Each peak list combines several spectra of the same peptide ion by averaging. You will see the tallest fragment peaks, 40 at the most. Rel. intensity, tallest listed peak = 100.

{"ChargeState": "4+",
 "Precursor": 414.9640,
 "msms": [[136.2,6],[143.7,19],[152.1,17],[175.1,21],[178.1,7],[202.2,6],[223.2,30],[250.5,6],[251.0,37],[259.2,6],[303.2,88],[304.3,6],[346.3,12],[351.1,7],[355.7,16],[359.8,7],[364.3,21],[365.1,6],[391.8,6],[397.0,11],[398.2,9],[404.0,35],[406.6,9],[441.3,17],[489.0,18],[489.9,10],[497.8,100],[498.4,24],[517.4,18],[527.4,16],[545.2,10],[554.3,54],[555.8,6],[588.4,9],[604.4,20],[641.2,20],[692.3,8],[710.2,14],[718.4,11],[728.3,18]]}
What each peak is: 175.1 y1 +R, 303.2 y2 +K, 152.1 y2²⁺, 517.4 y4 +TI, 259.2 y4²⁺, 604.4 y5 +S, 718.4 y6 +N, 359.8 y6²⁺, 554.3 y9²⁺ +NFQ, 527.4 b9²⁺
Call: TFDVSNFQNSTIKR
Conf.: near certain, 99%
Next best: none close
Mods: none | Calculated mass: 1655.8267 Da | Source protein: Angiotensin-converting enzyme (Ace, P47820) | Residues: 712-725 | Protein's organism: Rattus norvegicus | Residues the ladder does not order: T1-S5, N6-Q8, T11-I12

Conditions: This sample is of Rattus norvegicus origin. Method used for fragmentation: CID. The fragment scans are low resolution (about ±0.5 m/z).